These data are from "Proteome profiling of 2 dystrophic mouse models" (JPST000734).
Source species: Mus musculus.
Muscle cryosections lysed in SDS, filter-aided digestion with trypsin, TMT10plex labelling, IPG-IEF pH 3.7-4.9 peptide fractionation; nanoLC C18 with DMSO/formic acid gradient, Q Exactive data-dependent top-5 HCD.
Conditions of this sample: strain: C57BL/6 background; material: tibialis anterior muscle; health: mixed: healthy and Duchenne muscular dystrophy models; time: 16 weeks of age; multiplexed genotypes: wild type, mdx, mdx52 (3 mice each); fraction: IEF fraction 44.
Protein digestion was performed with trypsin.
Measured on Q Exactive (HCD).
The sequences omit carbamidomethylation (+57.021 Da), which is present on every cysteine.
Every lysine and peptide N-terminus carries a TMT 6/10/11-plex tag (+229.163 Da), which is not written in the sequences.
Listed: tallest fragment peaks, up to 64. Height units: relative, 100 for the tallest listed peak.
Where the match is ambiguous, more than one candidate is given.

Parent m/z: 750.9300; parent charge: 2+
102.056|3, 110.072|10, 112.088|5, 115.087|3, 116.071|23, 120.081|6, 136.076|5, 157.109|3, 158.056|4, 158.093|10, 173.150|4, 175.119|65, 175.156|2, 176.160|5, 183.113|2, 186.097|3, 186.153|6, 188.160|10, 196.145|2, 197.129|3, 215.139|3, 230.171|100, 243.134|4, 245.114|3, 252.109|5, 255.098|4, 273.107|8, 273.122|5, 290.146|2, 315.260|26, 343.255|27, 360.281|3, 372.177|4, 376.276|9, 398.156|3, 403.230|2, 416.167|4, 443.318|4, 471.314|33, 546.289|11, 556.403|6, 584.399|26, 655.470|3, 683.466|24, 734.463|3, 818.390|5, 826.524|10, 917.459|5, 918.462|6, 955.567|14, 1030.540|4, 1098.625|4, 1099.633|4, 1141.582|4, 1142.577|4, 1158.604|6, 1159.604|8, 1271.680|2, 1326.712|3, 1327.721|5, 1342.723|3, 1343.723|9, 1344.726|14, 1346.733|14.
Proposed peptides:
- IQLVE(me)EE(me)LDR - probable, 85%
- other - unlikely, 15%
Elemental formula: C63[13C]4H114N15[15N]O22
Intensity explained: 74%
Cleavages seen: 9 of 9
Measured neutral mass: 1499.845 Da
Identified fragments:
102.056|3 (immonium E), 110.072|10 (none), 112.088|5 (immonium R-NH3), 115.087|3 (none), 116.071|23 (none), 120.081|6 (none), 136.076|5 (none), 157.109|3 (y1-H2O), 158.056|4 (none), 158.093|10 (y1-NH3), 173.150|4 (none), 175.119|65 (y1), 175.156|2 (none), 176.160|5 (none), 183.113|2 (none), 186.097|3 (none), 186.153|6 (none), 188.160|10 (none), 196.145|2 (none), 197.129|3 (none), 215.139|3 (internal VE(me)-CO), 230.171|100 (tag ion), 243.134|4 (internal VE(me)), 245.114|3 (internal E(me)E-CO), 252.109|5 (none), 255.098|4 (internal E(me)E-H2O), 273.107|8 (internal E(me)E), 273.122|5 (y2-NH3), 290.146|2 (y2), 315.260|26 (a1), 343.255|27 (b1), 360.281|3 (none), 372.177|4 (internal VE(me)E), 376.276|9 (none), 398.156|3 (internal E(me)EE(me)-H2O), 403.230|2 (y3), 416.167|4 (internal E(me)EE(me)), 443.318|4 (a2), 471.314|33 (b2), 546.289|11 (y4), 556.403|6 (a3), 584.399|26 (b3), 655.470|3 (a4), 683.466|24 (b4), 734.463|3 (none), 818.390|5 (y6), 826.524|10 (b5), 917.459|5 (y7), 918.462|6 (none), 955.567|14 (b6), 1030.540|4 (y8), 1098.625|4 (b7), 1099.633|4 (b7 13C), 1141.582|4 (y9-NH3), 1142.577|4 (y9-NH3 13C), 1158.604|6 (y9), 1159.604|8 (y9 13C), 1271.680|2 (none), 1326.712|3 (none), 1327.721|5 (none), 1342.723|3 (none), 1343.723|9 (none), 1344.726|14 (none), 1346.733|14 (none).